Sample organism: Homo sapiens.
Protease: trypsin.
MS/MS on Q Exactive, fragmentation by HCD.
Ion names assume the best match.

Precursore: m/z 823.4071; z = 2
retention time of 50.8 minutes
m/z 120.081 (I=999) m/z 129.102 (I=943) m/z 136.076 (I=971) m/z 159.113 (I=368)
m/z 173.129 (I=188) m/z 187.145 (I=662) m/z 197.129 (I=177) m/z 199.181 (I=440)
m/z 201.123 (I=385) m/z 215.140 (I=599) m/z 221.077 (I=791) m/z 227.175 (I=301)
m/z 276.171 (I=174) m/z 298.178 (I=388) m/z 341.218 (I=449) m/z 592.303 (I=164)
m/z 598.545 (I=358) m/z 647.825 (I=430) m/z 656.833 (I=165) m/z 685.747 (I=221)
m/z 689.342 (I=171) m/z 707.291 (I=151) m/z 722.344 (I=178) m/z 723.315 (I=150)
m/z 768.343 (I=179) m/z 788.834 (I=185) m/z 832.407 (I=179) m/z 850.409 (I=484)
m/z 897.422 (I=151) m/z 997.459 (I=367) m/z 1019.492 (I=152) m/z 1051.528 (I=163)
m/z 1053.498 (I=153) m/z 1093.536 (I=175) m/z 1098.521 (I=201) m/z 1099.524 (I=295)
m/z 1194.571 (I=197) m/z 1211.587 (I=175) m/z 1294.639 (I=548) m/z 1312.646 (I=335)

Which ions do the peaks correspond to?
y2 +SD (221.077), b2 +FK (276.171), b8 (722.344), b9 +Q (850.409), b10 +F (997.459), b11 +T (1098.521), b12 +L (1211.587), b13 +T (1312.646), b13++ (656.833), b9-H2O (832.407), b12-NH3 (1194.571), b13-H2O (1294.639), b13-H2O++ (647.825), immonium F (120.081)

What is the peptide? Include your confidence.
1) FKGSGSGTQFTLTISD (confidence 0.99)

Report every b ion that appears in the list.
b2, b8, b9, b10, b11, b12 and b13.

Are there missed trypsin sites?
1 missed, following K2.

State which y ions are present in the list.
y2.